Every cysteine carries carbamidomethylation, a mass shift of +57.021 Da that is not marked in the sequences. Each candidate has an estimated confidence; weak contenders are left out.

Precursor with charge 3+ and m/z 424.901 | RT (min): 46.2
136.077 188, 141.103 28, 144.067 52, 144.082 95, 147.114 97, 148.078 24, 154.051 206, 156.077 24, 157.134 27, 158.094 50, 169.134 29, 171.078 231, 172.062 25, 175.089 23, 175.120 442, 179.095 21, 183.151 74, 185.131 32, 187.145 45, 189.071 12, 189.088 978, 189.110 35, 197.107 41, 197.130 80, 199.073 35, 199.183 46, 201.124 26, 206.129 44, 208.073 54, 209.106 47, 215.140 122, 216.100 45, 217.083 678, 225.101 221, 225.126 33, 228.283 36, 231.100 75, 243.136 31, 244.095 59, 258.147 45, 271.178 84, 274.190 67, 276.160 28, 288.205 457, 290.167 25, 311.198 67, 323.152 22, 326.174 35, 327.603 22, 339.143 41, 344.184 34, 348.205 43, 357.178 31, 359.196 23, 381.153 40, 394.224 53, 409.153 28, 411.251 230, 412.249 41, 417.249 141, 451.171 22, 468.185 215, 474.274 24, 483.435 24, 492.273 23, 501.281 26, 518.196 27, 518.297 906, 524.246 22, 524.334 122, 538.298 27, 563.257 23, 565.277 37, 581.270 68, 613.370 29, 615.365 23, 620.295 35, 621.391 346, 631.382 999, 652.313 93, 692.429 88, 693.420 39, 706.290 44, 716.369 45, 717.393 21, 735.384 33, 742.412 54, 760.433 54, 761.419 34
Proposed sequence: SHNELAPLHVR
Chance of being right: 99%
PTMs: none
Molecular formula: C55H89N19O16
Calculated mass: 1271.6735 Da
Matched intensity: 25%
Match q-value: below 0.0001
Order not shown by the fragments: S1-H2
Assignments:
158.094: y1-NH3
175.120: y1
197.107: a2
206.129: y3^2
225.101: b2
274.190: y2
311.198: y5^2
339.143: b3
348.205: int PLH
357.178: int NEL
381.153: int HNE
394.224: y3-NH3
411.251: y3
468.185: b4
524.334: y4
563.257: b5-H2O
581.270: b5
621.391: y5
652.313: b6
692.429: y6

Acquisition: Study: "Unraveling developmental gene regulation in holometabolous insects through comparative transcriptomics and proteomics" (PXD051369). Species of origin: Bombyx mori. Peptides were generated by digestion with trypsin. MS2 spectra: HCD, acquired on Orbitrap Exploris 480.